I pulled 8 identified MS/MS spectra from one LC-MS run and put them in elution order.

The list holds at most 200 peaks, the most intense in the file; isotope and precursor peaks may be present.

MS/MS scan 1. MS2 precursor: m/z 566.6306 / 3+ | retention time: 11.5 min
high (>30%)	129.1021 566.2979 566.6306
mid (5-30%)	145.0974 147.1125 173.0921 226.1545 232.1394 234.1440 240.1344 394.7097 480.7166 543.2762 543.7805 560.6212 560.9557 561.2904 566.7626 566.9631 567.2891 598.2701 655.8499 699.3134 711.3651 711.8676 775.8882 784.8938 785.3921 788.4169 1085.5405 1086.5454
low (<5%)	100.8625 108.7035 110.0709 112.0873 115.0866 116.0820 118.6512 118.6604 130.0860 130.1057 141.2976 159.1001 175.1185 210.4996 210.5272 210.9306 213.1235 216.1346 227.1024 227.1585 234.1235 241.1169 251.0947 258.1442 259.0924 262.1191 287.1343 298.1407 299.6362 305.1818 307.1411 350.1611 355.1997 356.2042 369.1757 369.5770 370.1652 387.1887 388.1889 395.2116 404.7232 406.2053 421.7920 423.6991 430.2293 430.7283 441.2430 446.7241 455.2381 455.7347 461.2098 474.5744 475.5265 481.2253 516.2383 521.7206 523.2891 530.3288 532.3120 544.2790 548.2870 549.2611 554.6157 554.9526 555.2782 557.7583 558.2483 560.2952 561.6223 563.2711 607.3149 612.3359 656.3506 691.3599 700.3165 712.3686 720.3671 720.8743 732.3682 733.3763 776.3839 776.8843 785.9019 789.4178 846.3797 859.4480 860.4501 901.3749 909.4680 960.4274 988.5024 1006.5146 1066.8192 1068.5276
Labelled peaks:
y1: 147.1125
y2: 234.1440
y3: 305.1818
y5: 563.2711
y6: 691.3599
y7: 788.4169
y7^2+: 394.7097
y8: 859.4480
y8^2+: 430.2293
y9: 988.5024
y10: 1085.5405
y10^2+: 543.2762
y11^2+: 607.3149
y12^2+: 655.8499
y13^2+: 720.3671
y14^2+: 784.8938
b2: 258.1442
b3: 387.1887
b5: 612.3359
b6^2+: 355.1997
b8: 909.4680
b8^2+: 455.2381
b9: 1006.5146
b13^2+: 732.3682
b14^2+: 775.8882
y1-H2O: 129.1021
y1-NH3: 130.0860
y2-H2O: 216.1346
y10-NH3: 1068.5276
y13-H2O^2+: 711.3651
b2-H2O: 240.1344
b2-NH3: 241.1169
b3-H2O: 369.1757
b3-NH3: 370.1652
b8-NH3^2+: 446.7241
p-H2O^3+: 560.2952
p-NH3^3+: 560.6212
p^3+: 566.2979
internal PK: 226.1545
internal EP: 227.1024
internal EE: 259.0924
internal PEA: 298.1407
internal PKPEA: 523.2891
internal PKEEA: 555.2782
y1-H2O isotope: 130.1057
internal PK isotope: 227.1585
b3 isotope: 388.1889
y7^2+ isotope: 395.2116
y8^2+ isotope: 430.7283
y10^2+ isotope: 543.7805
y10^2+ 2nd isotope: 544.2790
p-NH3^3+ isotope: 560.9557
p-NH3^3+ 2nd isotope: 561.2904
p-NH3^3+ 3rd isotope: 561.6223
p^3+ isotope: 566.6306
p^3+ 2nd isotope: 566.9631
y12^2+ isotope: 656.3506
y13-H2O^2+ isotope: 711.8676
y13-H2O^2+ 2nd isotope: 712.3686
y13^2+ isotope: 720.8743
b14^2+ isotope: 776.3839
b14^2+ 2nd isotope: 776.8843
y14^2+ isotope: 785.3921
y7 isotope: 789.4178
y8 isotope: 860.4501
y10 isotope: 1086.5454
Peptide call: KEEPKPEAPKEEASK with an M+1 precursor
Match confidence: 0.99
Chemical formula: C73H121N19O27
Explained intensity: 74%
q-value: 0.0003
From protein: Uncharacterized protein (AXG93_1193s1030, A0A176WKX2)

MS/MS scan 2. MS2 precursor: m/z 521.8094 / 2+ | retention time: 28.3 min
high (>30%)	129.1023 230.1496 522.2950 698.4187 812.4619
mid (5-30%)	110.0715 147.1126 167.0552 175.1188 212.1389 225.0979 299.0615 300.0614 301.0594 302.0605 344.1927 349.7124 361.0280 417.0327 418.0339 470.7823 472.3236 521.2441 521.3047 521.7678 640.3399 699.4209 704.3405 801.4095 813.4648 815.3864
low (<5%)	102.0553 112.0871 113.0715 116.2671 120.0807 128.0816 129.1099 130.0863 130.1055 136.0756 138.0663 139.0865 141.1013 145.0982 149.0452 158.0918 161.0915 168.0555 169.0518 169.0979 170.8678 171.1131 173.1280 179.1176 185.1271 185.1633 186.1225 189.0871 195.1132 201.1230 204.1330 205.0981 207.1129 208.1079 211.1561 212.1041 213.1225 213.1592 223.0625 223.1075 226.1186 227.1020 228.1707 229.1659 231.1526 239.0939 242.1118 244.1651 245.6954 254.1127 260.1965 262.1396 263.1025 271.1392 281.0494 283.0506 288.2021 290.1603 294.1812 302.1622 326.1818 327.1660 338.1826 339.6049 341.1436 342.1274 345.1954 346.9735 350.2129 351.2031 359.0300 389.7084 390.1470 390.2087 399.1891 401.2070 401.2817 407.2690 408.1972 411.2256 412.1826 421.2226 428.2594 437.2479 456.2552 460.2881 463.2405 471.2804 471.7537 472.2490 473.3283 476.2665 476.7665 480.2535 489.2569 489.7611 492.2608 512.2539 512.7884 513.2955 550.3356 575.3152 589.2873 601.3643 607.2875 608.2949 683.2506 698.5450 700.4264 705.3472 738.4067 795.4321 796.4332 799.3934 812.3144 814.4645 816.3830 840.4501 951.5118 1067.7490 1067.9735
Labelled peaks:
y1: 175.1188
y2: 288.2021
y4: 472.3236
y5: 601.3643
y6: 698.4187
y6^2+: 349.7124
y7: 812.4619
y8^2+: 470.7823
b2: 230.1496
b3: 344.1927
y1-NH3: 158.0918
y7-NH3: 795.4321
b2-H2O: 212.1389
b2-NH3: 213.1225
b3-H2O: 326.1818
b3-NH3: 327.1660
p-NH3^2+: 512.7884
p^2+: 521.3047
internal NPE: 341.1436
internal PEAI: 411.2256
internal NPEA: 412.1826
immonium E: 102.0553
immonium R-NH3: 112.0871
b2 isotope: 231.1526
b3 isotope: 345.1954
y6^2+ isotope: 350.2129
y8^2+ isotope: 471.2804
y4 isotope: 473.3283
y6 isotope: 699.4209
y6 2nd isotope: 700.4264
y7-NH3 isotope: 796.4332
y7 isotope: 813.4648
y7 2nd isotope: 814.4645
Peptide call: TKNPEAIIR with an M+1 precursor
Match confidence: 0.99
Chemical formula: C45H80N14O14
Explained intensity: 39%
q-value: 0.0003
From protein: Uncharacterized protein (AXG93_673s1540, A0A176WIM3)

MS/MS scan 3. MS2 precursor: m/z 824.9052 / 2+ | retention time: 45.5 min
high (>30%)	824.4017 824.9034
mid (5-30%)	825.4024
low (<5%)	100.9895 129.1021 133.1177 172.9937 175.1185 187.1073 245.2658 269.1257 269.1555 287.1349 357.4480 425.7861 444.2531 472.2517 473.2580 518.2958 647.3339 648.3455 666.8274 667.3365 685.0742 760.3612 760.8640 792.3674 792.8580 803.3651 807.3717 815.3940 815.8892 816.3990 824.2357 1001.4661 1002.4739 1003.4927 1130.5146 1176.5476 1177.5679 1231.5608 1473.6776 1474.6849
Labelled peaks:
y1: 175.1185
y4: 518.2958
y5: 647.3339
y10: 1176.5476
y11^2+: 666.8274
b2: 187.1073
b4: 472.2517
b9: 1001.4661
b10: 1130.5146
b11: 1231.5608
b13: 1473.6776
y2-NH3: 287.1349
a4: 444.2531
p-H2O^2+: 815.3940
p^2+: 824.4017
b4 isotope: 473.2580
p-H2O^2+ isotope: 815.8892
p^2+ isotope: 824.9034
p^2+ 2nd isotope: 825.4024
b9 isotope: 1002.4739
b13 isotope: 1474.6849
Peptide call: SVERPVMSDETIER with an M+1 precursor
Match confidence: 0.99
Chemical formula: C67H114N20O26S
Explained intensity: 92%
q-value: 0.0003

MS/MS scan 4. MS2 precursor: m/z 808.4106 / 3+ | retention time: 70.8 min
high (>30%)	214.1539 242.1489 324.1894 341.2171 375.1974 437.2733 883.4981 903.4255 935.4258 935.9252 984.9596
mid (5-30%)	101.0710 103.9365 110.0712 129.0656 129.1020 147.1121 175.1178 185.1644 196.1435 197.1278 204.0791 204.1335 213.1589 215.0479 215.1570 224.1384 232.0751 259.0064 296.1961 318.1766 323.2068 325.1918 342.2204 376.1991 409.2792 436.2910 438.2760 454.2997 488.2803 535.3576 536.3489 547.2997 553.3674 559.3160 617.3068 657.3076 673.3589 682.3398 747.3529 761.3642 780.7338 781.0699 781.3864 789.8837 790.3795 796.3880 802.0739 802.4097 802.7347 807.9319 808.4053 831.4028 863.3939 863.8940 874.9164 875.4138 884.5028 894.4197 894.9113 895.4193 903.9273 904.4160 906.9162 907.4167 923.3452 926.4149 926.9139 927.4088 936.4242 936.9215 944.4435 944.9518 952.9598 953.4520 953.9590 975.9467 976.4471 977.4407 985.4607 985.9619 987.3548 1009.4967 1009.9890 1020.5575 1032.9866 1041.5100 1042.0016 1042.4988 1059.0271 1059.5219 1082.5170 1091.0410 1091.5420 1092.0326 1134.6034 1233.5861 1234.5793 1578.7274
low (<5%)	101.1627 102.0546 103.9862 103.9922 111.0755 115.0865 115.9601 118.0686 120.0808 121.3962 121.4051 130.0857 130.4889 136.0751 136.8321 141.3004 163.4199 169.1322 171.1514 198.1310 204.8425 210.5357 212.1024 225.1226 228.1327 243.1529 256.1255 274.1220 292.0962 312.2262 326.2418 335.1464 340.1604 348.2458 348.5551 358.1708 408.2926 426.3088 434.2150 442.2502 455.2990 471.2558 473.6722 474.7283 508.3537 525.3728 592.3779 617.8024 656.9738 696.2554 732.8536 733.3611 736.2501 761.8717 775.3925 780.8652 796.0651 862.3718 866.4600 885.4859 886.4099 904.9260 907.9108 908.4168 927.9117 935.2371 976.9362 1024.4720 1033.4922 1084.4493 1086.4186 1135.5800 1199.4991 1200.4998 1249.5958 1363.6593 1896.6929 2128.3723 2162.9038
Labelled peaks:
y1: 147.1121
y2: 204.1335
y3: 318.1766
y4: 375.1974
y5: 488.2803
y6: 559.3160
y7: 673.3589
y9: 883.4981
y9^2+: 442.2502
y10: 1020.5575
y11: 1134.6034
y13: 1363.6593
y13^2+: 682.3398
y14^2+: 732.8536
y15^2+: 761.3642
y16^2+: 789.8837
y17^2+: 863.3939
y18^2+: 906.9162
y19^2+: 935.4258
y20^2+: 984.9596
y21^2+: 1041.5100
y22^2+: 1091.0410
b2: 242.1489
b3: 341.2171
b4: 454.2997
b5: 553.3674
y1-H2O: 129.1020
y1-NH3: 130.0857
y4-NH3: 358.1708
y5-NH3: 471.2558
y9-NH3: 866.4600
y16-H2O^2+: 780.8652
y17-CH4SO^2+: 831.4028
y18-CH4SO^2+: 874.9164
y19-CH4SO^2+: 903.4255
y19-H2O^2+: 926.4149
y19-NH3^2+: 926.9139
y20-CH4SO^2+: 952.9598
y20-H2O^2+: 975.9467
y21-CH4SO^2+: 1009.4967
y21-NH3^2+: 1032.9866
y22-NH3^2+: 1082.5170
b2-H2O: 224.1384
b2-NH3: 225.1226
b3-H2O: 323.2068
b3-NH3: 324.1894
b4-H2O: 436.2910
b4-NH3: 437.2733
b5-H2O: 535.3576
b5-NH3: 536.3489
b6-H2O: 592.3779
a1: 101.0710
a2: 214.1539
a4: 426.3088
a5: 525.3728
p-H2O^3+: 802.0739
internal IV-CO: 185.1644
internal IV: 213.1589
internal LN: 228.1327
internal GSM[+15.9949]: 292.0962
internal VLV: 312.2262
internal IVL: 326.2418
immonium H: 110.0712
immonium H isotope: 111.0755
a2 isotope: 215.1570
b2 isotope: 243.1529
b3-NH3 isotope: 325.1918
b3 isotope: 342.2204
y4 isotope: 376.1991
b4-NH3 isotope: 438.2760
b4 isotope: 455.2990
y14^2+ isotope: 733.3611
y15^2+ isotope: 761.8717
y16^2+ isotope: 790.3795
p-H2O^3+ isotope: 802.4097
y17^2+ isotope: 863.8940
y18-CH4SO^2+ isotope: 875.4138
y9 isotope: 884.5028
y19-CH4SO^2+ isotope: 903.9273
y18^2+ isotope: 907.4167
y18^2+ 2nd isotope: 907.9108
y18^2+ 3rd isotope: 908.4168
y19-NH3^2+ isotope: 927.4088
y19-NH3^2+ 2nd isotope: 927.9117
y19^2+ isotope: 935.9252
y19^2+ 2nd isotope: 936.4242
y19^2+ 3rd isotope: 936.9215
y20-H2O^2+ isotope: 976.4471
y20^2+ isotope: 985.4607
y20^2+ 2nd isotope: 985.9619
y21-NH3^2+ isotope: 1033.4922
y22^2+ isotope: 1091.5420
Peptide call: QIVLVGSM[+15.9949]GGTNDNHPLNALGNGK with an M+1 precursor
Match confidence: 0.99
Chemical formula: C101H168N32O35S
Explained intensity: 72%
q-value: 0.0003
From protein: NAD(P)-binding domain-containing protein (AXG93_3437s1150, A0A176W1I1)

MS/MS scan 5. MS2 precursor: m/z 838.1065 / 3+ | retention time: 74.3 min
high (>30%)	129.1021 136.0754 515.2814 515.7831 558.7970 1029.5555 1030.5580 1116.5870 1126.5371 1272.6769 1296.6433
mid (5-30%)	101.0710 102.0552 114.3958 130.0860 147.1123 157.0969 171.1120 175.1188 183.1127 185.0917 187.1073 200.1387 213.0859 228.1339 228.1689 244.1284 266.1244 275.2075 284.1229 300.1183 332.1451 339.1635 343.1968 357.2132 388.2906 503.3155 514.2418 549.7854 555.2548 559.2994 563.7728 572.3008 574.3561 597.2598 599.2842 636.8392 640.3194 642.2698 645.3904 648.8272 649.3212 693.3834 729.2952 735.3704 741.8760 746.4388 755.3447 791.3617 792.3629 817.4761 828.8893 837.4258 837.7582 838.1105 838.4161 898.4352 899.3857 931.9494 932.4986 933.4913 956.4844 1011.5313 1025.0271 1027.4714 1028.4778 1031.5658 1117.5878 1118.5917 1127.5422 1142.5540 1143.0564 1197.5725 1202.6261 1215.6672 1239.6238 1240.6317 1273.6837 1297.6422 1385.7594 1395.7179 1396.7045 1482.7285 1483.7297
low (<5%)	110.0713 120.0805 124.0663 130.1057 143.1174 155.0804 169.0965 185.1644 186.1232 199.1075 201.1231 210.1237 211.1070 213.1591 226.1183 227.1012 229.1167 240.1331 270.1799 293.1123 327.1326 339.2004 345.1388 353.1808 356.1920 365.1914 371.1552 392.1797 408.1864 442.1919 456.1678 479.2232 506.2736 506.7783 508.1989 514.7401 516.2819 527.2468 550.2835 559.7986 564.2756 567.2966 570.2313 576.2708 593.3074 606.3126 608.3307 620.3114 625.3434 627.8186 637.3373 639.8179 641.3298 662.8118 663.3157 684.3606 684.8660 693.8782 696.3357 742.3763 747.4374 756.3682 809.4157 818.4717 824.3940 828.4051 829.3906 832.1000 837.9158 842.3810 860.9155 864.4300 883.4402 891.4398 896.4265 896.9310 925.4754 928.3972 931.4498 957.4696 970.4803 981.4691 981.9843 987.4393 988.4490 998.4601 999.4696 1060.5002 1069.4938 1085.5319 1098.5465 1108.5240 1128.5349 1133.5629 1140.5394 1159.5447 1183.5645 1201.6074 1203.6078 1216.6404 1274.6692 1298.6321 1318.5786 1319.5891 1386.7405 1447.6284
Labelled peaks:
y1: 147.1123
y2: 275.2075
y3: 388.2906
y4: 503.3155
y5: 574.3561
y6: 645.3904
y7: 746.4388
y8: 817.4761
y9: 932.4986
y10: 1029.5555
y10^2+: 515.2814
y11: 1116.5870
y11^2+: 558.7970
y12^2+: 608.3307
y13: 1272.6769
y13^2+: 636.8392
y14: 1385.7594
y14^2+: 693.3834
b2: 228.1689
b3: 343.1968
b5: 572.3008
b6: 735.3704
b7: 898.4352
b8: 1027.4714
b8^2+: 514.2418
b9: 1126.5371
b9^2+: 563.7728
b10: 1239.6238
b10^2+: 620.3114
b11: 1296.6433
b11^2+: 648.8272
b12: 1395.7179
b13^2+: 741.8760
b16^2+: 883.4402
y1-H2O: 129.1021
y1-NH3: 130.0860
y10-H2O^2+: 506.2736
y21-H2O^2+: 1133.5629
b9-H2O: 1108.5240
b9-NH3^2+: 555.2548
b11-H2O^2+: 639.8179
a8: 999.4696
a9: 1098.5465
p-NH3^3+: 832.1000
internal LG-CO: 143.1174
internal GV: 157.0969
internal VS-H2O: 169.0965
internal LG: 171.1120
internal SP: 185.0917
internal VL-CO: 185.1644
internal VS: 187.1073
internal EV-CO: 201.1231
internal EV-H2O: 211.1070
internal PD: 213.0859
internal VL: 213.1591
internal EV: 229.1167
internal KD: 244.1284
internal VLG: 270.1799
internal PDA: 284.1229
internal YE: 293.1123
internal SPD: 300.1183
internal YY: 327.1326
internal DTQ: 345.1388
internal DIK: 357.2132
internal SPDA: 371.1552
internal YEV: 392.1797
internal DTQY: 508.1989
internal PDATAA: 527.2468
immonium Q: 101.0710
immonium E: 102.0552
immonium Y: 136.0754
y1-H2O isotope: 130.1057
y10-H2O^2+ isotope: 506.7783
b8^2+ isotope: 514.7401
y10^2+ isotope: 515.7831
y10^2+ 2nd isotope: 516.2819
y11^2+ isotope: 559.2994
y11^2+ 2nd isotope: 559.7986
b9^2+ isotope: 564.2756
y13^2+ isotope: 637.3373
b11-H2O^2+ isotope: 640.3194
b13^2+ isotope: 742.3763
y7 isotope: 747.4374
b8 isotope: 1028.4778
y10 isotope: 1030.5580
y10 2nd isotope: 1031.5658
y11 isotope: 1117.5878
y11 2nd isotope: 1118.5917
b9 isotope: 1127.5422
b10 isotope: 1240.6317
y13 isotope: 1273.6837
b11 isotope: 1297.6422
Peptide call: VKDTQYYEVLGVSPDATAADIKK with an M+1 precursor
Match confidence: 0.99
Chemical formula: C112H179N27O38
Explained intensity: 68%
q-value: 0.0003
From protein: J domain-containing protein (AXG93_684s1160, A0A176W703)

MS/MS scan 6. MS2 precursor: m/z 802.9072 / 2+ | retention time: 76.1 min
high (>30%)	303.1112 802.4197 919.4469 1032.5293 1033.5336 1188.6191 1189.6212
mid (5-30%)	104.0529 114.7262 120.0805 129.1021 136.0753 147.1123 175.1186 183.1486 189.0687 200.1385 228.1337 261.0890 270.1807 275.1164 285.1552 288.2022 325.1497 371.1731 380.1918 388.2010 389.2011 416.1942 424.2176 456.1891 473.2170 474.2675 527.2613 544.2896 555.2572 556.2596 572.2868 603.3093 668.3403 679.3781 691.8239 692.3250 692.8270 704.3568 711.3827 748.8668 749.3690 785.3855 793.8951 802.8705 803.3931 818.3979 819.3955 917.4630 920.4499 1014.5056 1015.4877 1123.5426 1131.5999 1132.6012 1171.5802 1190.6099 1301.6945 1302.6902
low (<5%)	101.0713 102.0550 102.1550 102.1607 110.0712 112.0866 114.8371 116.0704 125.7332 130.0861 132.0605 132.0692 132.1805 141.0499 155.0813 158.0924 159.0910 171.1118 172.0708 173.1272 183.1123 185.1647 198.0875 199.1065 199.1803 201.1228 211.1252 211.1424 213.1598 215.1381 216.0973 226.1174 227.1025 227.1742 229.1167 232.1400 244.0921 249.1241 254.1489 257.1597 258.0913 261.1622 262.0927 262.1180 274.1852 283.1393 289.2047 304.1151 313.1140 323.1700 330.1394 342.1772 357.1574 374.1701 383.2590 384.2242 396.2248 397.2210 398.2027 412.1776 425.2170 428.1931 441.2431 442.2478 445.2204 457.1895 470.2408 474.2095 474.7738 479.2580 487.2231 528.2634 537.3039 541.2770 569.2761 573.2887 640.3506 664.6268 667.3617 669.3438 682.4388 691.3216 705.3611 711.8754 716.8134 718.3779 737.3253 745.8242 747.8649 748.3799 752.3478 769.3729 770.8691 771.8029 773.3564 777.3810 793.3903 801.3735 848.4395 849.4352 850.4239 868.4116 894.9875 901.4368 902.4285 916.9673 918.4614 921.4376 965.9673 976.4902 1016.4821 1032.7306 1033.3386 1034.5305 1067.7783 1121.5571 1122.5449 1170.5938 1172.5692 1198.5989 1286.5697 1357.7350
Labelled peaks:
y1: 175.1186
y2: 288.2022
y4: 474.2675
y5: 603.3093
y6: 704.3568
y7: 818.3979
y8: 919.4469
y9: 1032.5293
y10: 1131.5999
y11: 1188.6191
y12: 1301.6945
b2: 189.0687
b3: 303.1112
b4: 416.1942
b5: 473.2170
b6: 572.2868
y1-NH3: 158.0924
y8-H2O: 901.4368
b5-NH3: 456.1891
b6-NH3: 555.2572
b7-H2O: 667.3617
b7-NH3: 668.3403
a3: 275.1164
a4: 388.2010
a5: 445.2204
a6: 544.2896
p-NH3^2+: 793.8951
internal LG: 171.1118
internal GN: 172.0708
internal VL-CO: 185.1647
internal TN-H2O: 198.0875
internal NL-CO: 200.1385
internal VL: 213.1598
internal LT: 215.1381
internal TN: 216.0973
internal NL: 228.1337
internal LGV: 270.1807
internal GNL: 285.1552
internal GNLG: 342.1772
internal NLGV: 384.2242
immonium E: 102.0550
immonium M: 104.0529
immonium R-NH3: 112.0866
y2 isotope: 289.2047
b3 isotope: 304.1151
a4 isotope: 389.2011
b5-NH3 isotope: 457.1895
b6-NH3 isotope: 556.2596
b6 isotope: 573.2887
b7-NH3 isotope: 669.3438
y6 isotope: 705.3611
y7 isotope: 819.3955
y8 isotope: 920.4499
y9 isotope: 1033.5336
y9 2nd isotope: 1034.5305
y10 isotope: 1132.6012
y11 isotope: 1189.6212
y12 isotope: 1302.6902
Peptide call: MGNLGVLTNTEGEIR with an M+1 precursor
Match confidence: 0.99
Chemical formula: C66H114N20O24S
Explained intensity: 59%
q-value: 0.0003

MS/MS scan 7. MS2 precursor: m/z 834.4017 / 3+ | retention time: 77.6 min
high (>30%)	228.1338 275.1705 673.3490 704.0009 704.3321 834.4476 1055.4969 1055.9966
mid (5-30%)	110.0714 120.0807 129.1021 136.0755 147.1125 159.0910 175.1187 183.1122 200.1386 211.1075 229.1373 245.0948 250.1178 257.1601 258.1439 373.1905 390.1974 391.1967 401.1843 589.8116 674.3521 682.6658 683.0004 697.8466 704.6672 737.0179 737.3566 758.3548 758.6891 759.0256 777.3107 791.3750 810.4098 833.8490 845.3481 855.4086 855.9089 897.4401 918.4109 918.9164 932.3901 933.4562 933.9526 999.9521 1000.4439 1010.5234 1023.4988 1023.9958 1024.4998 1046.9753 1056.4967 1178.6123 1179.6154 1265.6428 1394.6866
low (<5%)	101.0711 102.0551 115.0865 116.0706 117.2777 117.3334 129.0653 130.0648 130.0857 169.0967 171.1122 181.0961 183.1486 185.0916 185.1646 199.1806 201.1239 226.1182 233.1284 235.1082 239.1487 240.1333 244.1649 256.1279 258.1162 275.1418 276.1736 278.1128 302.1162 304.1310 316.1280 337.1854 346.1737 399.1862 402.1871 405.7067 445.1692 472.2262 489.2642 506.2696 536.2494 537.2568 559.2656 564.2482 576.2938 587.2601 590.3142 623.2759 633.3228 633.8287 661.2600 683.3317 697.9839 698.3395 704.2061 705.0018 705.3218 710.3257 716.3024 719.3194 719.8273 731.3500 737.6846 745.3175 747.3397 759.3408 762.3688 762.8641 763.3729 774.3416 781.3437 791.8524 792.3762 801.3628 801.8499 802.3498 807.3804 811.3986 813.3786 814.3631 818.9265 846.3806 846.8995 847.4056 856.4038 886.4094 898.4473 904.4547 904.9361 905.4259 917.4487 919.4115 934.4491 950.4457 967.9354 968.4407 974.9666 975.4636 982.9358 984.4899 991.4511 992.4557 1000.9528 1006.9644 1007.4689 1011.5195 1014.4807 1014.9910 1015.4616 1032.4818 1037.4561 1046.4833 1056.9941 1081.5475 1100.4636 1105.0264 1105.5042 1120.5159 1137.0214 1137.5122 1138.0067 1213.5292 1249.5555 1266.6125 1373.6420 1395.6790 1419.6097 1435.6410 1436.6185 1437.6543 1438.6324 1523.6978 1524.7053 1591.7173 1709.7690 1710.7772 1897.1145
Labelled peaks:
y1: 147.1125
y2: 275.1705
y3: 390.1974
y4: 489.2642
y5: 576.2938
y6: 673.3490
y7: 810.4098
y7^2+: 405.7067
y8: 897.4401
y9: 1010.5234
y11: 1178.6123
y11^2+: 589.8116
y12: 1265.6428
y12^2+: 633.3228
y13: 1394.6866
y13^2+: 697.8466
y14^2+: 762.3688
y15^2+: 855.4086
y16^2+: 904.9361
y17^2+: 933.4562
y18^2+: 1006.9644
y19^2+: 1055.4969
y19^3+: 704.0009
y20^2+: 1137.0214
y20^3+: 758.3548
b2: 228.1338
b3: 391.1967
b7: 791.3750
b12: 1419.6097
y1-H2O: 129.1021
y1-NH3: 130.0857
y2-H2O: 257.1601
y2-NH3: 258.1439
y5-NH3: 559.2656
y15-NH3^2+: 846.8995
y18-CH4SO^2+: 974.9666
y19-CH4SO^2+: 1023.4988
y19-H2O^2+: 1046.4833
y20-CH4SO^2+: 1105.0264
b2-NH3: 211.1075
b7-NH3: 774.3416
a2: 200.1386
internal PA: 169.0967
internal LS-H2O: 183.1122
internal SP: 185.0916
internal LS: 201.1239
internal PM[+15.9949]: 245.0948
internal NY-CO: 250.1178
internal SPA: 256.1279
internal NY: 278.1128
internal PM[+15.9949]G: 302.1162
internal M[+15.9949]GV: 304.1310
internal WE: 316.1280
internal PSVD: 399.1862
internal PM[+15.9949]GV: 401.1843
internal WEE: 445.1692
internal PALSH: 506.2696
internal PM[+15.9949]GVW: 587.2601
internal PM[+15.9949]GVWE: 716.3024
immonium Q: 101.0711
immonium E: 102.0551
immonium H: 110.0714
immonium Y: 136.0755
immonium W: 159.0910
b2 isotope: 229.1373
y2 isotope: 276.1736
internal PM[+15.9949]GV isotope: 402.1871
y11^2+ isotope: 590.3142
y12^2+ isotope: 633.8287
y6 isotope: 674.3521
y19^3+ isotope: 704.3321
y19^3+ 2nd isotope: 704.6672
y19^3+ 3rd isotope: 705.0018
y20^3+ isotope: 758.6891
y20^3+ 2nd isotope: 759.0256
y14^2+ isotope: 762.8641
b7 isotope: 792.3762
y15-NH3^2+ isotope: 847.4056
y15^2+ isotope: 855.9089
y15^2+ 2nd isotope: 856.4038
y8 isotope: 898.4473
y17^2+ isotope: 933.9526
y17^2+ 2nd isotope: 934.4491
y18-CH4SO^2+ isotope: 975.4636
y18^2+ isotope: 1007.4689
y9 isotope: 1011.5195
y19-CH4SO^2+ isotope: 1023.9958
y19-CH4SO^2+ 2nd isotope: 1024.4998
y19^2+ isotope: 1055.9966
y19^2+ 2nd isotope: 1056.4967
y19^2+ 3rd isotope: 1056.9941
y11 isotope: 1179.6154
y13 isotope: 1395.6790
Peptide call: LNYPM[+15.9949]GVWEESPALSHPSVDQK with an M+1 precursor
Match confidence: 0.98
Chemical formula: C111H166N28O36S
Explained intensity: 68%
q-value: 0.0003
From protein: glycine--tRNA ligase (AXG93_4804s1110, A0A176VQ75)

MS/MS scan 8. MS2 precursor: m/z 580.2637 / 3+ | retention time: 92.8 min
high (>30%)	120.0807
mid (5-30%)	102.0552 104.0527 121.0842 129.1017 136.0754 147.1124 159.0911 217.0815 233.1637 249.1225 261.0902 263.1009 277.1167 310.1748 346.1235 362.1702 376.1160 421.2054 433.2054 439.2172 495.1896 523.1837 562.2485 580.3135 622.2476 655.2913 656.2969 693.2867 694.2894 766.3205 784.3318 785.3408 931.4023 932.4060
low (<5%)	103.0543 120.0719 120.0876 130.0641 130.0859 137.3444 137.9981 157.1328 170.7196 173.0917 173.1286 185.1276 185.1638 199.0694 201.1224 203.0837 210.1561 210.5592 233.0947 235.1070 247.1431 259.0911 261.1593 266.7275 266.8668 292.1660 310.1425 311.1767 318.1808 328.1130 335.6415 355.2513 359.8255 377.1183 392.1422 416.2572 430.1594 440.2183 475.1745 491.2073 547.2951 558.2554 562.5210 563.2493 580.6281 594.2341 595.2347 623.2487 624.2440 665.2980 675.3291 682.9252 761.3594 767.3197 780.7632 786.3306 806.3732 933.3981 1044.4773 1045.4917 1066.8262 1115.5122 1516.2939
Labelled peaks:
y1: 147.1124
y2: 310.1748
y3: 439.2172
y5: 655.2913
y6: 784.3318
y7: 931.4023
y8: 1044.4773
y9: 1115.5122
b2: 261.0902
b3: 376.1160
b4: 523.1837
b5: 622.2476
b6: 693.2867
b7: 806.3732
y1-H2O: 129.1017
y1-NH3: 130.0859
y2-H2O: 292.1660
y3-H2O: 421.2054
y6-H2O: 766.3205
a2: 233.0947
a4: 495.1896
a6: 665.2980
internal AL-CO: 157.1328
internal AL: 185.1276
internal ES-H2O: 199.0694
internal ES: 217.0815
internal LF-CO: 233.1637
internal DF-CO: 235.1070
internal FV: 247.1431
internal FE-CO: 249.1225
internal EE: 259.0911
internal LF: 261.1593
internal DF: 263.1009
internal FE: 277.1167
internal FVA: 318.1808
internal ESE-H2O: 328.1130
internal ESE: 346.1235
internal DFV: 362.1702
internal EDF: 392.1422
internal DFVA: 433.2054
immonium E: 102.0552
immonium M: 104.0527
immonium F: 120.0807
immonium Y: 136.0754
immonium F isotope: 121.0842
y2 isotope: 311.1767
b3 isotope: 377.1183
y3 isotope: 440.2183
b5 isotope: 623.2487
y5 isotope: 656.2969
b6 isotope: 694.2894
y6-H2O isotope: 767.3197
y6 isotope: 785.3408
y7 isotope: 932.4060
Peptide call: MEDFVALFESEEYK with an M+2 precursor
Match confidence: 0.99
Chemical formula: C79H113N15O27S
Explained intensity: 81%
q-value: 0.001
From protein: EthD domain-containing protein (Mp_1g08330, A0AAF6AMW8)

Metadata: The sample originates from Marchantia polymorpha. Recorded for this sample: run type: fraction series; material: thallus with rhizoids; pooled conditions: Tak-1, Tak-2, Mpfer-1, Mpmri-1; extract: strong cation exchange fractionation; fraction: SCX fraction 8. Digestion was done with trypsin. Fragmentation was carried out by HCD, with Q Exactive Plus as the instrument.